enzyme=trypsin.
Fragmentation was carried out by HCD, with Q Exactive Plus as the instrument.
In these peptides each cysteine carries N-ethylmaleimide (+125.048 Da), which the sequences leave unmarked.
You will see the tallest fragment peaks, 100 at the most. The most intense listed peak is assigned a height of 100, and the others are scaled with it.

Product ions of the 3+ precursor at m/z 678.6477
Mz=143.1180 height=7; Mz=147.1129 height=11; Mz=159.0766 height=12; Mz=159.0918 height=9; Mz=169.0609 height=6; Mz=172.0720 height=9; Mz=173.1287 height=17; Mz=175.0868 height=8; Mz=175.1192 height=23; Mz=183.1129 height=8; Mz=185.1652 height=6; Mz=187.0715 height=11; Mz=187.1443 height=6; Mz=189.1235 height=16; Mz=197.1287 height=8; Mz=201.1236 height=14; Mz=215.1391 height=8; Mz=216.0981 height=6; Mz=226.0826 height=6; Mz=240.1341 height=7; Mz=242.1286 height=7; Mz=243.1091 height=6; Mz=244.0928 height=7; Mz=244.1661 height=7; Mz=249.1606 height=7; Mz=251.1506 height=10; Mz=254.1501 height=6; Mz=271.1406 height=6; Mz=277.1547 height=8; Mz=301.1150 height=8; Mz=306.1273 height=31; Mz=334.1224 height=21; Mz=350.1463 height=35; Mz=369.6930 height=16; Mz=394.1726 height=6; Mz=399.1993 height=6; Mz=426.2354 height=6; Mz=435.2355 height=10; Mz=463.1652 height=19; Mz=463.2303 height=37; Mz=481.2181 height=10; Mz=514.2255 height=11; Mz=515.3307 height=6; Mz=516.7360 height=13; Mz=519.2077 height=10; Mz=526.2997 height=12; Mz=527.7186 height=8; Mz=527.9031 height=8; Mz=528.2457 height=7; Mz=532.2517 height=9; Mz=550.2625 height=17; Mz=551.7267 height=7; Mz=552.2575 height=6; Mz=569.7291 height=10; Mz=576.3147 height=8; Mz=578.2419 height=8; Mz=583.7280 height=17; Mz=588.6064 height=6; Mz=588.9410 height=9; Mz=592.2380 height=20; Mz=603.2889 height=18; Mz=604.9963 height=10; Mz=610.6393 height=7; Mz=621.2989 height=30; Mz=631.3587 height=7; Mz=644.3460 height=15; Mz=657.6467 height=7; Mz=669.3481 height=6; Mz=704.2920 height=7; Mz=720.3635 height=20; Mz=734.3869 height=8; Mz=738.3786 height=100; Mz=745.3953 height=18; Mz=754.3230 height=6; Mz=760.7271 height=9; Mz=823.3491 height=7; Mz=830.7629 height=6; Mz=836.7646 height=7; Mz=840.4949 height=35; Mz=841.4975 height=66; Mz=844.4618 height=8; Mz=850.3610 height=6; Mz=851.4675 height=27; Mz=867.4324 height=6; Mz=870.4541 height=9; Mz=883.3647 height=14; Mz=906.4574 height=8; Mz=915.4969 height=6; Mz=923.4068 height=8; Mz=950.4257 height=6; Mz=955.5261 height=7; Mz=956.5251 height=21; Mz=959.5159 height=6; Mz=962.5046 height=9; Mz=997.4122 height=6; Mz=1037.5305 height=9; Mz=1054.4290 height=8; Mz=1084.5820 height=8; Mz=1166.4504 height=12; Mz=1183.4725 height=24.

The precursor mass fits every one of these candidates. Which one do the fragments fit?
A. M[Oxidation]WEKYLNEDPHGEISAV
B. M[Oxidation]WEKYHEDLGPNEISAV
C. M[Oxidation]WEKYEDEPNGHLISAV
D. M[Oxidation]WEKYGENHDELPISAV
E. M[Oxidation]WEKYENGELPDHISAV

Candidate E.

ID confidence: firm
Peak annotations: 159.0918 is imm W, 189.1235 is y2, 301.1150 is int. ENG, 306.1273 is a2, 334.1224 is b2, 350.1463 is int. PDH, 369.6930 is y7++, 426.2354 is y8++, 463.1652 is b3, 463.2303 is int. LPDH, 519.2077 is b8-NH3++, 526.2997 is y5, 527.7186 is b8++, 550.2625 is int. PDHIS, 583.7280 is b9-NH3++, 592.2380 is b9++, 621.2989 is int. PDHISA, 720.3635 is y7-H2O, 738.3786 is y7, 754.3230 is b5, 823.3491 is b13++, 851.4675 is y8, 883.3647 is b6, 923.4068 is b15++, 997.4122 is b7, 1037.5305 is y10, 1054.4290 is b8, 1166.4504 is b9-NH3, 1183.4725 is b9